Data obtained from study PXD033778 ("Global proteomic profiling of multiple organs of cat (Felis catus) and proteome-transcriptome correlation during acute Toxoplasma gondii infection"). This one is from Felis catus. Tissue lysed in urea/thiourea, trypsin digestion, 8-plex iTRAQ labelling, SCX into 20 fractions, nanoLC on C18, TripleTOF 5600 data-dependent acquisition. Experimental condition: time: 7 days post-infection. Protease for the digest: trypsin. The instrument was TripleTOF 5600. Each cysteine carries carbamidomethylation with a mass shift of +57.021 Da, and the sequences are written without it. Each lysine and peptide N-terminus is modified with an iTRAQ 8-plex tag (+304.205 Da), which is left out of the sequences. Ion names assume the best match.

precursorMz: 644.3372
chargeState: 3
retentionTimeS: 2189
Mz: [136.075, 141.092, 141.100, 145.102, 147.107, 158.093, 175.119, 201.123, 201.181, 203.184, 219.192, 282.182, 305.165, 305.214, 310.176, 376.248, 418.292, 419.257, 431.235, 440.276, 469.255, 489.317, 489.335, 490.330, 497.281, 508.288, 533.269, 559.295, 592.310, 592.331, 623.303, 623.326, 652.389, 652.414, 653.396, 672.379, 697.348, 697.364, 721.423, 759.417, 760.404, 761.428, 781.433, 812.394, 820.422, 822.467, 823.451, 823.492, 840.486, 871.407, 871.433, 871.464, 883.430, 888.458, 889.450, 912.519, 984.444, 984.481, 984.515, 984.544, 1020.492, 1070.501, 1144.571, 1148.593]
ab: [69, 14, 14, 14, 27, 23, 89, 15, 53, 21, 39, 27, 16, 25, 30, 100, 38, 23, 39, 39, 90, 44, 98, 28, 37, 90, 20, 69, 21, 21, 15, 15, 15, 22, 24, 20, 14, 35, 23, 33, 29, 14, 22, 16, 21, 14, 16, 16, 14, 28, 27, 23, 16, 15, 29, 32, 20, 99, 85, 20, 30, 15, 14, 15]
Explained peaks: 175.12 -> y1; 431.24 -> y5; 559.30 -> y6; 672.38 -> y7; 759.42 -> y8; 888.46 -> y9; 376.25 -> b1; 489.34 -> b2; 652.39 -> b3; 840.49 -> b5; 158.09 -> y1-NH3; 871.43 -> y9-NH3; 721.42 -> b4-H2O; 822.47 -> b5-H2O; 136.08 -> imm. Y; 305.21 -> tag ion; 653.40 -> b3 isotope
Peptide candidates:
  ALYSTAMESIQGGAAR at M+1 (0.90)
PTMs: only the fixed ones
Formula: C75[13C]7H136N23[15N]O27S
Calculated mass: 1928.9933 Da
Share of listed intensity explained: 34%
Bond coverage: 10 of 15
Neutral mass: 1929.990 Da (M+1 peak)
Stretches of unproven order: S4-T5, A6-M7, G12-A15